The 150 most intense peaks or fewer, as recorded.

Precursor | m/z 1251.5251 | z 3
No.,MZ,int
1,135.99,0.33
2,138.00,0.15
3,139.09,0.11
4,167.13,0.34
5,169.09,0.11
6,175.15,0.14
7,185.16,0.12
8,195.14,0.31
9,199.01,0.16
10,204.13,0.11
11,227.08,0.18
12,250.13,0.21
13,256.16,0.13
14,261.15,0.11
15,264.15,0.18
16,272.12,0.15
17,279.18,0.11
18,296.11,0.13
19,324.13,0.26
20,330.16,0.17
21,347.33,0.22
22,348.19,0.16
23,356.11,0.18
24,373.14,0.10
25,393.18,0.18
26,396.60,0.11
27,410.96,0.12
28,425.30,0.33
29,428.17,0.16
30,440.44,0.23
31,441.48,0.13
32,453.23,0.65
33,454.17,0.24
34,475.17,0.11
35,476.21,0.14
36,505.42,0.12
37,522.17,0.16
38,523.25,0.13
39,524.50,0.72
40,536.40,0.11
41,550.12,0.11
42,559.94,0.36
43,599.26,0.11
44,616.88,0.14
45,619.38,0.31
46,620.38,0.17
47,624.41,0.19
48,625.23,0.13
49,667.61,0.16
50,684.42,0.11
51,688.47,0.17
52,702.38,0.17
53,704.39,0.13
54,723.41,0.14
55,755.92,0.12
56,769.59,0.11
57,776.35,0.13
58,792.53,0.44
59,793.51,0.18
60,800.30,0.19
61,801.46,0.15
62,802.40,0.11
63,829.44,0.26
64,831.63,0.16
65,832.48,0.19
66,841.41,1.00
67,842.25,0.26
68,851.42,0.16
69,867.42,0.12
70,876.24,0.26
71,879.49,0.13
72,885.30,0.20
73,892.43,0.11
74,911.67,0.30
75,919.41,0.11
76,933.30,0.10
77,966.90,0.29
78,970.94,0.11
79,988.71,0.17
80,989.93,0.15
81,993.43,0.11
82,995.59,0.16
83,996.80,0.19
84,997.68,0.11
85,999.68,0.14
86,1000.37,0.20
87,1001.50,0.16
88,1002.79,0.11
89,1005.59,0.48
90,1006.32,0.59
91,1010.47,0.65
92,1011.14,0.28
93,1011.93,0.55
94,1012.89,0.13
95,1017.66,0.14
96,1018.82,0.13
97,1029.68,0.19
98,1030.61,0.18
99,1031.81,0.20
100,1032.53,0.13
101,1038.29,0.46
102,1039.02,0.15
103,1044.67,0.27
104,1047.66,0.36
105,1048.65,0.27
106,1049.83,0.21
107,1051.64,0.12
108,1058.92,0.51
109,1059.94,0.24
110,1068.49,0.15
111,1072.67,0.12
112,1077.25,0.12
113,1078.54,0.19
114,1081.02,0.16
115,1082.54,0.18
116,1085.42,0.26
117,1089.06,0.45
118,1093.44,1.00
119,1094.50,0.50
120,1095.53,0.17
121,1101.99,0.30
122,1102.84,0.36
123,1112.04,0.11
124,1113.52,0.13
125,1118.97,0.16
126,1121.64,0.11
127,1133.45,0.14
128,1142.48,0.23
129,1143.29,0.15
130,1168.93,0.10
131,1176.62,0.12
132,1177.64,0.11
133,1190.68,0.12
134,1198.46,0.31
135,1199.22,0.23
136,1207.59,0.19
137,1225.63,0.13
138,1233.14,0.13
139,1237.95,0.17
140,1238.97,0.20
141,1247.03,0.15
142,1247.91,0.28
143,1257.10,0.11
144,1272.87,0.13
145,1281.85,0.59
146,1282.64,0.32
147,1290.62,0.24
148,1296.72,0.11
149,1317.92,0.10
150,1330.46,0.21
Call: T[+79.9663]PS[+79.9663]PPEEPS[+79.9663]PLPS[+79.9663]PTAS[+79.9663]PNHTLAPASPAPVRPR
Conf.: 0.75
Also possible: T[+79.9663]PS[+79.9663]PPEEPS[+79.9663]PLPSPT[+79.9663]AS[+79.9663]PNHTLAPASPAPVRPR, 0.05; T[+79.9663]PS[+79.9663]PPEEPS[+79.9663]PLPS[+79.9663]PT[+79.9663]ASPNHTLAPASPAPVRPR, 0.05
These differ only in where the modification sits.
Protein match: Amphiphysin (Amph, Q7TQF7)
Location: 260-292
Neutral mass: 3751.553 Da
Interpreted peaks (best match):
841.41  y16^2
1093.44  b19-98^2 or y21-98^2
524.50  y10^2
1010.47  y19^2
1058.92  y20^2
792.53  y7
1047.66  y10
559.94  y11^2
1048.65  y10 M+1
1085.42  b18^2
800.30  b7-98
624.41  y5
793.51  y7 M+1
428.17  y3
272.12  y2
175.15  y1
879.49  y8
279.18  b2
1317.92  b22^2

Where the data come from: The sample was obtained from Mus musculus. The spectra were recorded on Orbitrap Fusion Lumos. Low-resolution MS/MS; allow 0.5 m/z on fragment masses.